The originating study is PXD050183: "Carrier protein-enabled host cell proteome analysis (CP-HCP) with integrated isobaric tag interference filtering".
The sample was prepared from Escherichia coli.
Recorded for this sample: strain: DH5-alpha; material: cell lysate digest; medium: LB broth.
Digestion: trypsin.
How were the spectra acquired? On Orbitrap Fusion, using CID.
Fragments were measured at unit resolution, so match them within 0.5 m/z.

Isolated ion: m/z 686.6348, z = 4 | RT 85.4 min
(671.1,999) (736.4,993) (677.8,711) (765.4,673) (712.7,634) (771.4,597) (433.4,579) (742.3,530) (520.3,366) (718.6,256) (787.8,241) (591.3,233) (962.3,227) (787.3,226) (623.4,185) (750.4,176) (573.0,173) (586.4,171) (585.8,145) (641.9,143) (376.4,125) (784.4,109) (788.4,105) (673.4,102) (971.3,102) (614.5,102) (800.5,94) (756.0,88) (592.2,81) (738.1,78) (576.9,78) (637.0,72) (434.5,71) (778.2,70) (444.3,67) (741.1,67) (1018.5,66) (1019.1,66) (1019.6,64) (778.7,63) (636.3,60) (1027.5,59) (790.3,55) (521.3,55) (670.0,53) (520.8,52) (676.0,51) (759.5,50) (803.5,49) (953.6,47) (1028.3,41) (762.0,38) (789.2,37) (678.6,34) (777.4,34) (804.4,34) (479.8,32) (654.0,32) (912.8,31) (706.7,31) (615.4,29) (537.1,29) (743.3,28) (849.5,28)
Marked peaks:
376.4,y1
433.4,y2
434.5,y2 M+1
520.3,y3
573.0,b9++
591.3,y4
592.2,y4 M+1
623.4,b4-H2O or b10++
671.1,b11-H2O++
673.4,y5-NH3
750.4,y13++
787.8,b13++
800.5,y14++
803.5,y6
971.3,b17++
Assignment: [+229.1629]-EPQGFVADATINTPNGVLVASGK[+229.1629] (0.99)
Mods: a TMT 6/10/11-plex tag on the N-terminus and a TMT 6/10/11-plex tag on K23 | Chemical formula: C116[13C]8H201N29[15N]2O38 | Precursor mass error: +5.2 ppm | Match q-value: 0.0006 | Protein: Ribosome-associated factor Y (yfiA, P0AD51) | Observed mass: 2742.510 Da